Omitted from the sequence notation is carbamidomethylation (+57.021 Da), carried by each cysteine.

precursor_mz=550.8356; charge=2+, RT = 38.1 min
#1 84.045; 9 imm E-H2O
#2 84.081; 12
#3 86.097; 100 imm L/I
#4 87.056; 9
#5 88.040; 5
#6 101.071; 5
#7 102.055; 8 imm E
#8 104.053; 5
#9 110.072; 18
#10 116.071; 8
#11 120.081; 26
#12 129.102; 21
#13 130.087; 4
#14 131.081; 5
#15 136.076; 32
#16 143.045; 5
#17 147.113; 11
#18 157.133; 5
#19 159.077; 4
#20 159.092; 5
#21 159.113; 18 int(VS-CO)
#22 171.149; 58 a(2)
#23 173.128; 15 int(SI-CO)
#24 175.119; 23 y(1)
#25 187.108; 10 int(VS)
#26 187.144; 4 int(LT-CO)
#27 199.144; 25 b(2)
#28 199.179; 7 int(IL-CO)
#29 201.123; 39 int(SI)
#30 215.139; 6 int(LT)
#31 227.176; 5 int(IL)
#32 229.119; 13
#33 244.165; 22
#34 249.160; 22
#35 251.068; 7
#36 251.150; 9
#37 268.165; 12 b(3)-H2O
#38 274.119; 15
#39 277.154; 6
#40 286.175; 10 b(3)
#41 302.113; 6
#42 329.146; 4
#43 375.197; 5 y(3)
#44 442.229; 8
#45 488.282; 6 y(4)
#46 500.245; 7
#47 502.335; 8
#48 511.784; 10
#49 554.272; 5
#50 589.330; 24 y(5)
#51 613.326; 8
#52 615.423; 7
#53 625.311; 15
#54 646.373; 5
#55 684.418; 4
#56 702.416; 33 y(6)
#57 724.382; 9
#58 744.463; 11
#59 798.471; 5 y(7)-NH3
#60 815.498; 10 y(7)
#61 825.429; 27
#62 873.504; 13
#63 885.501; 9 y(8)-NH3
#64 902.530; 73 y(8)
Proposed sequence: VVSILTLAER (confidence 0.99)
Chemical formula: C49H89N13O15; Calculated monoisotopic mass: 1099.6601 Da; Precursor error: -3.1 ppm; Backbone bonds with an ion: 7 of 9; Stretches of unproven order: A8-E9

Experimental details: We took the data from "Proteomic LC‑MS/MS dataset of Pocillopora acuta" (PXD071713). The sample was prepared from Pocillopora acuta. Experimental condition: material: whole larvae (pool of 10); time: planula larva. Peptides were produced with trypsin as the protease. Measured on Q Exactive HF (HCD).